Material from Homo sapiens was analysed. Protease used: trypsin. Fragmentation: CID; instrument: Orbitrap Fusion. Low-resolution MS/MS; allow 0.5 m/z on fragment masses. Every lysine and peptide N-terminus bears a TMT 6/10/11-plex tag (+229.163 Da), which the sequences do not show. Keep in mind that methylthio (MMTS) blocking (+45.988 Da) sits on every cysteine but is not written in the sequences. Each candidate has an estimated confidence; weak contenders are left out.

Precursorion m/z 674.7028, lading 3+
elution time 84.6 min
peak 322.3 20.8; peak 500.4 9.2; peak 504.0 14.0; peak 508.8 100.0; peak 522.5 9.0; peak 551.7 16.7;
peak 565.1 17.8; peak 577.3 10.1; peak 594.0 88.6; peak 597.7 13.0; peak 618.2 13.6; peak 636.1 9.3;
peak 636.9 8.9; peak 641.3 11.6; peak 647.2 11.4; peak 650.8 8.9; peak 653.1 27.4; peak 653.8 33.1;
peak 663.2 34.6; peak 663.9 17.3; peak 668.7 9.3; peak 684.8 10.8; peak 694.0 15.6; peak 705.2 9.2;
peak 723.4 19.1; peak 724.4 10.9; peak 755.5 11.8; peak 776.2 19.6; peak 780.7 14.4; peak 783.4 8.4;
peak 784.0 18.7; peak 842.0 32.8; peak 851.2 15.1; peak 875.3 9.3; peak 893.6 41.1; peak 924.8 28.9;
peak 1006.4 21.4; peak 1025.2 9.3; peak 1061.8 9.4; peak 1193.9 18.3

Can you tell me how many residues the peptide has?
Residue count: 16.

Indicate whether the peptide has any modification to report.
Yes, the following: oxidation on M7 and oxidation on M15.

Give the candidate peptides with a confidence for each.
ILDIANM[Oxidation]LGLSNTVM[Oxidation]R (confidence 99%)

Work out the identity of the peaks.
322.3 y2, 504.0 y9++, 508.8 b7++, 522.5 y4, 577.3 y10++, 594.0 b9++, 636.1 y5, 650.8 b10++, 694.0 b11++, 723.4 y6, 724.4 y6 13C, 755.5 b5, 784.0 y14++, 842.0 b14-H2O++, 851.2 b14++, 893.6 y8, 924.8 b15++, 1006.4 y9

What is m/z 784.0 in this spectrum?
The signal at m/z 784.0 is annotated y14++: the last 14 residues (DIANMLGLSNTVMR), charge 2+.

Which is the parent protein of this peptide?
Golgi SNAP receptor complex member 2 (GOSR2, O14653), residues 165 to 180.

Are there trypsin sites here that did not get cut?
No missed sites.

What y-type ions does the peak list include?
y2, y4, y5, y6, y8, y9, y10 and y14.